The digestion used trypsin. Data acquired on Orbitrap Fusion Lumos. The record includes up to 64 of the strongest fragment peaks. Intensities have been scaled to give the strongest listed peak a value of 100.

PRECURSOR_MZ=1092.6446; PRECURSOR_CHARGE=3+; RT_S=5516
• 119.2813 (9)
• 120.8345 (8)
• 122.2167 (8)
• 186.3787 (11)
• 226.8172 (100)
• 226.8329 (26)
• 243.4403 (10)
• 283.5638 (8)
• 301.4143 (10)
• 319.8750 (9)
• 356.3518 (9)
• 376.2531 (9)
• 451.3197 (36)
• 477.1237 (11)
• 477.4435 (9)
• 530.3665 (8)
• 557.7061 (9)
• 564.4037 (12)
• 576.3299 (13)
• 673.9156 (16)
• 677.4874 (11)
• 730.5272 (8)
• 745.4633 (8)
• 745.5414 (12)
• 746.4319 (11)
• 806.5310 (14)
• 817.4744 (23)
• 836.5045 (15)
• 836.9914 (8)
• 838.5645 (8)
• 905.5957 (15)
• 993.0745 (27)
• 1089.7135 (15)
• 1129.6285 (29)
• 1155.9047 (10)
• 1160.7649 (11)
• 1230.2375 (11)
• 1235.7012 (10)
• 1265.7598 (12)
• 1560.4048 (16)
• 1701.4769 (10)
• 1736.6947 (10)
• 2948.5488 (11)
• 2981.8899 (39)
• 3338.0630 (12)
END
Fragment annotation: [(451.3197, "y1 +K[+304.2071]"), (564.4037, "y2 +L"), (677.4874, "y3 +L"), (806.5310, "y4 +E"), (905.5957, "y5 +V"), (1089.7135, "y7 +AL"), (1160.7649, "y8 +A"), (1230.2375, "y17²⁺"), (1265.7598, "y18²⁺ +A"), (376.2531, "b1 +[+304.2071]-A"), (576.3299, "b3 +AE"), (746.4319, "b5 +GI"), (817.4744, "b6 +A"), (673.9156, "b8²⁺ +PK[+304.2071]"), (836.5045, "b11²⁺ +PLD"), (993.0745, "b14²⁺ +ANQ"), (1129.6285, "b17²⁺ +MAA"), (1235.7012, "b19²⁺ +LV")]
Best match: [+304.2071]-AAEGIAPK[+304.2071]PLDANQMAALVELLK[+304.2071]
Chance of being right: 0.99
Next best: none
Molecular formula: C129[13C]21H254N30[15N]6O41S | Theoretical neutral mass: 3274.9145 Da | Error: -0.8 ppm | Intensity explained: 42% | Backbone bonds with an ion: 15 of 22 | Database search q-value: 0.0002 | Observed mass: 3274.912 Da